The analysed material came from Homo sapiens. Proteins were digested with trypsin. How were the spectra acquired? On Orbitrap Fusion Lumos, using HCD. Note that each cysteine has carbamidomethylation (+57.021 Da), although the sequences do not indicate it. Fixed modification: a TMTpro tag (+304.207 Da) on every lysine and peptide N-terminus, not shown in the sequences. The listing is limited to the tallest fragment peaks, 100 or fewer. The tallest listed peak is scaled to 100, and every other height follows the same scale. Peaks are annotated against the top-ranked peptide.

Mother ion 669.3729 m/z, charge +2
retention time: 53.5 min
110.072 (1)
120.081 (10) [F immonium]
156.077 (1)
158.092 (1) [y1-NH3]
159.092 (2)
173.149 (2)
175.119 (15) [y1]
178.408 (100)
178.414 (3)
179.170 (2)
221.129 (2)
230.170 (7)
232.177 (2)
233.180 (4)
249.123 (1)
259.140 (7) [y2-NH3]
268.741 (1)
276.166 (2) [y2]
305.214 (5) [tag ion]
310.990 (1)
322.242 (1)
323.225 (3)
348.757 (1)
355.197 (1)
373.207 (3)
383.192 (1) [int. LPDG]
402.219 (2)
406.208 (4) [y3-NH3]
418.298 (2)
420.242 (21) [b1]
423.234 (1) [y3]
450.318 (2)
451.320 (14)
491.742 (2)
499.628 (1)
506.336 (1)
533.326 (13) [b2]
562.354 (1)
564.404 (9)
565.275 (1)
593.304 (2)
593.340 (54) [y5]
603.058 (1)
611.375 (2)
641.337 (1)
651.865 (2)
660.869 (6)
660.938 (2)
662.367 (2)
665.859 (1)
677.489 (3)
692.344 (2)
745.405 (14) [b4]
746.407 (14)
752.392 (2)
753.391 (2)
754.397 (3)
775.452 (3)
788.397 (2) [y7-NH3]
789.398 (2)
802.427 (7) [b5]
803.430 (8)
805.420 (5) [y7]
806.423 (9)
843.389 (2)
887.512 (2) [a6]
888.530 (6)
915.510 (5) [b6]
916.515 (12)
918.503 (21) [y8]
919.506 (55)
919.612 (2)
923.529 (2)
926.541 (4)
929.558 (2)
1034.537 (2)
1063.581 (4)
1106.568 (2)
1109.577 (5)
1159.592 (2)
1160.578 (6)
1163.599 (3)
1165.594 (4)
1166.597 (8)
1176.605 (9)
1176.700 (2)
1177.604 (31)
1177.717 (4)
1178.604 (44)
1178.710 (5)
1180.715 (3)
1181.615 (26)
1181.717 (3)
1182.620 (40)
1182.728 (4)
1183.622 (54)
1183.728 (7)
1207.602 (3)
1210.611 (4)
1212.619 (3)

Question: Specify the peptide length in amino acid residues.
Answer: Its length is 9 residues.

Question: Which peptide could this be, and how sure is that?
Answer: DLPDGLFTR
ID confidence: 99%

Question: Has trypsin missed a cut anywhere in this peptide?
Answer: There are none.

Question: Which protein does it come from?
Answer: Arf-GAP with Rho-GAP domain, ANK repeat and PH domain-containing protein 1 (ARAP1, Q96P48), residues 1037 to 1045.